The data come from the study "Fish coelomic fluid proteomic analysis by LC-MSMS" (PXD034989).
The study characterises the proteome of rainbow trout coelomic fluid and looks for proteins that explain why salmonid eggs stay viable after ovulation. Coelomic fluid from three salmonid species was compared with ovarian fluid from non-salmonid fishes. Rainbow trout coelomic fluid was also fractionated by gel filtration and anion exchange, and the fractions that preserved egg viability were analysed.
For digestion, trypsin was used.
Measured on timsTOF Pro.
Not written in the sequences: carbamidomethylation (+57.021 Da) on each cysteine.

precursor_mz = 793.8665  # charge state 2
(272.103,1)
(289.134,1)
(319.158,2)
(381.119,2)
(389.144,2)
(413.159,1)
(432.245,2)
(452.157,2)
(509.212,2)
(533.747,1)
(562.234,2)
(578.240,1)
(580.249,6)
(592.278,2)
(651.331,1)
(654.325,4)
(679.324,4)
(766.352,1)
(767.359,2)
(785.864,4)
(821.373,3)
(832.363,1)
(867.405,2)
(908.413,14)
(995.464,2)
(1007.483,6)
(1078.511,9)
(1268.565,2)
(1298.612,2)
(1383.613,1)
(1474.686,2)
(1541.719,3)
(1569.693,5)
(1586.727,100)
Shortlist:
* KCGYAVSTQCIDGK - secure, 99%
Monoisotopic mass: 1585.7229 Da
Error: -2.8 ppm
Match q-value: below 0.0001
Precursor neutral mass: 1585.718 Da
Order taken from the database: K1-C2, G3-Y4, G13-K14
Peak annotations:
1586.73 → prec
908.41 → y8
1078.51 → y10
1007.48 → y9
580.25 → b5
679.32 → b6
821.37 → y7
452.16 → CGYA internal
509.21 → b4
381.12 → CGY internal
1298.61 → y12
592.28 → y5
432.25 → y4
319.16 → y3
867.41 → b8
562.23 → b5-H2O
995.46 → b9
1268.57 → b11
651.33 → a6
272.10 → b2-NH3
289.13 → b2
1383.61 → b12
766.35 → b7
578.24 → b10²⁺